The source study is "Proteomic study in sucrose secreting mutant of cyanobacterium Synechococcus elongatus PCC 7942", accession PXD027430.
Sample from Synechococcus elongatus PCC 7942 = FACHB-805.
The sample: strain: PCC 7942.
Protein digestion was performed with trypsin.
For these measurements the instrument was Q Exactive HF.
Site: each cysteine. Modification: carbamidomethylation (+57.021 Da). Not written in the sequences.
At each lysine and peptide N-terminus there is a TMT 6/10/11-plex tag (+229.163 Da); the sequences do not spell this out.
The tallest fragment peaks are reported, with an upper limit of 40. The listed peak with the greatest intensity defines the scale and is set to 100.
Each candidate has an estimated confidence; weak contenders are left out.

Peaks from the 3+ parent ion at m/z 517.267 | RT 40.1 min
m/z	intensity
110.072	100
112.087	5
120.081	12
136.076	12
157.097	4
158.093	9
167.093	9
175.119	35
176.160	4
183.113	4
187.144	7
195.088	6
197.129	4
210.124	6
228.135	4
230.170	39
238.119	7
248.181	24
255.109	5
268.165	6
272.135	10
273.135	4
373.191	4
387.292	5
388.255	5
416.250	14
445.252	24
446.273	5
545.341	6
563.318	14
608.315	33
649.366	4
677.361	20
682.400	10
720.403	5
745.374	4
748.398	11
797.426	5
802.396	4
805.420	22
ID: WFNAGHYGVNR 99%
Calculated mass: 1548.7789 Da; Share of listed intensity explained: 79%; Backbone bonds with an ion: 8 of 10; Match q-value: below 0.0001; Source protein: Serine hydroxymethyltransferase (glyA, Q31RK5); Protein positions: 140-150; Observed mass: 1548.779 Da
What each peak is: imm H = 110.072, imm R-NH3 = 112.087, imm F = 120.081, imm Y = 136.076, internal GV = 157.097, y1-NH3 = 158.093, internal GH-CO = 167.093, y1 = 175.119, internal GH = 195.088, intact tag = 230.170, y2-NH3 = 272.135, y6++ = 373.191, a1 = 388.255, b1 = 416.250, y4 = 445.252, b2 = 563.318, y5 = 608.315, a3 = 649.366, b3 = 677.361, a4 = 720.403, y6 = 745.374, b4 = 748.398, y7 = 802.396, b5 = 805.420